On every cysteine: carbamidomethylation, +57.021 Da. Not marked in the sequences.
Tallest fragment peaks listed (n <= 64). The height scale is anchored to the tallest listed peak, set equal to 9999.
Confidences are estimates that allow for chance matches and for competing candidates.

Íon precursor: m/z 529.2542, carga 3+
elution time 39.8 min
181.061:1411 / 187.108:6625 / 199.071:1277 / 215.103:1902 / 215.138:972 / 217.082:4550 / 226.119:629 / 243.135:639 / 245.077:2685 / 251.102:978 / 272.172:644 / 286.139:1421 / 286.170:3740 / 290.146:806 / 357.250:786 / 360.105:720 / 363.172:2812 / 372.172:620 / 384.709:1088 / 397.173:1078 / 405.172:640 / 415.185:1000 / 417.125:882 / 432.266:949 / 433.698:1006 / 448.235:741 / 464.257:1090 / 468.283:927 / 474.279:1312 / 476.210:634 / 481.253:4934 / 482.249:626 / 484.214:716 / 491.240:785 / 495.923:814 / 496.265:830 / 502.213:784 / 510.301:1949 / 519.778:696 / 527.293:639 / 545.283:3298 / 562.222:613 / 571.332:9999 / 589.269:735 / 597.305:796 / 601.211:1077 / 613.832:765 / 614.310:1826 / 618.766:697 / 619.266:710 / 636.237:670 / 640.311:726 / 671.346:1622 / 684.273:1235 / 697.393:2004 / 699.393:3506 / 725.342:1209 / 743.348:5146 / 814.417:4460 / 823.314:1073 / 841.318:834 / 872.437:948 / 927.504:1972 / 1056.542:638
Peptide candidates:
- DEDGLELDGAPGGGKR (prob. 99%)
Theoretical neutral mass: 1584.7380 Da
Precursor error: +1.8 ppm
Intensity explained: 40%
Bond coverage: 9 of 15
From protein: Protein RCC2 (RCC2, Q9P258)
Residues: 53-68
Observed mass: 1584.741 Da
Order taken from the database: D1-E2, G9-A10, G12-R16
Labelled peaks:
181.061:1411 <unknown> / 187.108:6625 <unknown> / 199.071:1277 <unknown> / 215.103:1902 <unknown> / 215.138:972 <unknown> / 217.082:4550 <a2> / 226.119:629 <int(GAP)> / 243.135:639 <unknown> / 245.077:2685 <b2> / 251.102:978 <unknown> / 272.172:644 <unknown> / 286.139:1421 <int(DGL)> / 286.170:3740 <y6^2> / 290.146:806 <unknown> / 357.250:786 <unknown> / 360.105:720 <b3> / 363.172:2812 <unknown> / 372.172:620 <unknown> / 384.709:1088 <unknown> / 397.173:1078 <unknown> / 405.172:640 <unknown> / 415.185:1000 <int(EDGL)> / 417.125:882 <b4> / 432.266:949 <unknown> / 433.698:1006 <unknown> / 448.235:741 <unknown> / 464.257:1090 <y10^2> / 468.283:927 <unknown> / 474.279:1312 <y5> / 476.210:634 <unknown> / 481.253:4934 <unknown> / 482.249:626 <unknown> / 484.214:716 <unknown> / 491.240:785 <unknown> / 495.923:814 <unknown> / 496.265:830 <unknown> / 502.213:784 <unknown> / 510.301:1949 <unknown> / 519.778:696 <y11-H2O^2> / 527.293:639 <unknown> / 545.283:3298 <unknown> / 562.222:613 <unknown> / 571.332:9999 <y6> / 589.269:735 <unknown> / 597.305:796 <unknown> / 601.211:1077 <unknown> / 613.832:765 <y13^2> / 614.310:1826 <unknown> / 618.766:697 <unknown> / 619.266:710 <unknown> / 636.237:670 <unknown> / 640.311:726 <unknown> / 671.346:1622 <y14^2> / 684.273:1235 <unknown> / 697.393:2004 <unknown> / 699.393:3506 <y8> / 725.342:1209 <unknown> / 743.348:5146 <unknown> / 814.417:4460 <y9> / 823.314:1073 <unknown> / 841.318:834 <unknown> / 872.437:948 <unknown> / 927.504:1972 <y10> / 1056.542:638 <y11>

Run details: The sample was obtained from Homo sapiens. Recorded for this sample: material: colorectal cancer cell line; extract: HAMMOC phosphopeptide enrichment (TiO2); strain: HCT116. Peptides were fragmented with HCD.